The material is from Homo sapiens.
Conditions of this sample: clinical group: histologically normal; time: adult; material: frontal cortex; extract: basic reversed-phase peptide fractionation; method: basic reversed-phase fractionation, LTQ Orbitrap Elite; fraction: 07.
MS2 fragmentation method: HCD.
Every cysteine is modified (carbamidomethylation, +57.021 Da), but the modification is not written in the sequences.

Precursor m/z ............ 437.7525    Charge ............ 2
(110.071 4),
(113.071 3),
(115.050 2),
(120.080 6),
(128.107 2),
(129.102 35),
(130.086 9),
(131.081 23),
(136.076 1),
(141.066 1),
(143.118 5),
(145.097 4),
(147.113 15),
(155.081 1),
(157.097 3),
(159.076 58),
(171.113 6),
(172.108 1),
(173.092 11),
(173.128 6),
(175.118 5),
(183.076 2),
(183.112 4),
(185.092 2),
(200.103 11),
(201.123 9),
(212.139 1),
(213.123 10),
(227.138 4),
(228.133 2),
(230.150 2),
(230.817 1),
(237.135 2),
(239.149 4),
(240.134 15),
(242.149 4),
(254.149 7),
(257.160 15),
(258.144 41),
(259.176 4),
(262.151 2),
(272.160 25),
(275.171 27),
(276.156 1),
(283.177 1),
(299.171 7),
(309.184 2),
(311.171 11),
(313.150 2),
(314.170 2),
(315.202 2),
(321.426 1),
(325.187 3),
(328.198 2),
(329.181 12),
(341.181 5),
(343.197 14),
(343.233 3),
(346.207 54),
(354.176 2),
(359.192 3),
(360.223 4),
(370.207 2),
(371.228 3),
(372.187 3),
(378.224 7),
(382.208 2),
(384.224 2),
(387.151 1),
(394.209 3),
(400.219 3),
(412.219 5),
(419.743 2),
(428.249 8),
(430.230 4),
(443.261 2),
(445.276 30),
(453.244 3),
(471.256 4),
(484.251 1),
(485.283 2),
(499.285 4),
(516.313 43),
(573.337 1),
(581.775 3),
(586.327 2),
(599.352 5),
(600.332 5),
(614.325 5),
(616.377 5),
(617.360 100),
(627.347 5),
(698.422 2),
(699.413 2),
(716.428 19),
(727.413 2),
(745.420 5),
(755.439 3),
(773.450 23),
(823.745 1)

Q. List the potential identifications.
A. TGVTAVAQK
Assignment confidence: confident, 99%

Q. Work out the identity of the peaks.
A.
129.102,y1-H2O
130.086,y1-NH3
131.081,a2
141.066,b2-H2O
143.118,internal AV-CO
145.097,internal TA-CO
147.113,y1
155.081,internal TA-H2O
157.097,internal GV
159.076,b2
171.113,internal AV
172.108,internal AQ-CO
173.092,internal TA
173.128,internal VT-CO
183.112,internal VT-H2O
200.103,internal AQ
201.123,internal VT
230.150,a3
240.134,b3-H2O
242.149,internal AVA
254.149,internal VTA-H2O
257.160,y2-H2O
258.144,b3
272.160,internal VTA
275.171,y2
299.171,internal VAQ
309.184,y6++
328.198,y3-H2O
329.181,y3-NH3
341.181,b4-H2O
343.197,internal TAVA
346.207,y3
359.192,b4
370.207,internal AVAQ
371.228,internal VTAV
378.224,y8-H2O++
412.219,b5-H2O
428.249,y4-NH3
430.230,b5
445.276,y4
499.285,y5-NH3
516.313,y5
599.352,y6-H2O
600.332,b7
617.360,y6
698.422,y7-H2O
716.428,y7
755.439,y8-H2O
773.450,y8

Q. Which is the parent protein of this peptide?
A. Alpha-synuclein (SNCA, P37840), residues 72 to 80.

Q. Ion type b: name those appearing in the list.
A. b2, b3, b4, b5 and b7.